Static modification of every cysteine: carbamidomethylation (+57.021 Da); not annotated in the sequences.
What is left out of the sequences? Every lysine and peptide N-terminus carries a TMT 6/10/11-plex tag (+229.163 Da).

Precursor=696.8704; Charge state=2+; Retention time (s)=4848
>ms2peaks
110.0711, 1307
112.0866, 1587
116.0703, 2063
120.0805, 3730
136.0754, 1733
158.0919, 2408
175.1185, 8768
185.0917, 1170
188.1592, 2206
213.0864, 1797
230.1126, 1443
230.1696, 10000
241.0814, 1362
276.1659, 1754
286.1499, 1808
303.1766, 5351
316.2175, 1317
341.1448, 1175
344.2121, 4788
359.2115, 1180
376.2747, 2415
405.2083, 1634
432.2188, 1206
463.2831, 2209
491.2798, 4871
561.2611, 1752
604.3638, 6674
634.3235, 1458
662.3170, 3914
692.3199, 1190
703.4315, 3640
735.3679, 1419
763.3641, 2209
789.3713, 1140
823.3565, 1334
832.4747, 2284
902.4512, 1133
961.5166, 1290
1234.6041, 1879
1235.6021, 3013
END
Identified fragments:
175.12  y1 +R
303.18  y2 +Q
432.22  y3 +E
561.26  y4 +E
789.37  y6 +VE
902.45  y7 +L
344.21  b1 +N
491.28  b2 +F
604.36  b3 +L
703.43  b4 +V
832.47  b5 +E
961.52  b6 +E
158.09  y1-NH3
286.15  y2-NH3
316.22  a1
463.28  a2
112.09  Imm-R-NH3
120.08  Imm-F
230.17  cleaved tag
Sequence: NFLVEEEQR
Confidence in the match: 0.99
PTMs: only the fixed ones
Molecular formula: C58[13C]4H98N15[15N]O20
Precursor mass error: +1.0 ppm
Backbone bonds with an ion: 8 of 8
Species: Homo sapiens
Precursor neutral mass: 1391.726 Da
Order not fixed by the main ion series: none

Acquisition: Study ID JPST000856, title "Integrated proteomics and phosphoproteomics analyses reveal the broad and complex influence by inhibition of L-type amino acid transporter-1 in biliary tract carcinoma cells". The origin of the sample is Homo sapiens. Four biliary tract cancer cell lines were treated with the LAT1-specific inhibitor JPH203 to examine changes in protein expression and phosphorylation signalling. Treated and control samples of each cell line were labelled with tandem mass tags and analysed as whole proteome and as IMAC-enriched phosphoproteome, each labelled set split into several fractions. For digestion, trypsin was used. Instrument: Q Exactive.